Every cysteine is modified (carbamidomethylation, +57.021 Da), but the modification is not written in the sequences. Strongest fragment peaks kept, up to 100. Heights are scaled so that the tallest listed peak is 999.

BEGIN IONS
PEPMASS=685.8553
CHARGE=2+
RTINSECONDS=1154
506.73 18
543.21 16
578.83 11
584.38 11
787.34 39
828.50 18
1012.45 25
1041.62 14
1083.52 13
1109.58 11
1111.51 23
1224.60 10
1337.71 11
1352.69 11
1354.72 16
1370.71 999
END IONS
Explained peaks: y(5) (584.38), y(7) +PF (828.50), y(9) +GR (1041.62), y(10)(2+) +D (578.83), b(5) (543.21), b(7) +PF (787.34), b(9) +PQ (1012.45), b(9)(2+) (506.73), b(10) +V (1111.51), b(11) +I (1224.60), a(10) (1083.52), precursor (1370.71)
Possible sequences:
  (fo)-ADDGRPFPQVIK	outside chance
Neutral mass: 1369.696 Da

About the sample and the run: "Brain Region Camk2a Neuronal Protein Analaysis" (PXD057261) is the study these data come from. The sample under study is from Mus musculus. Experimental condition: extract: BONCAT-labelled protein enrichment (DBCO beads). Proteolysis: trypsin. Which instrument? timsTOF Pro.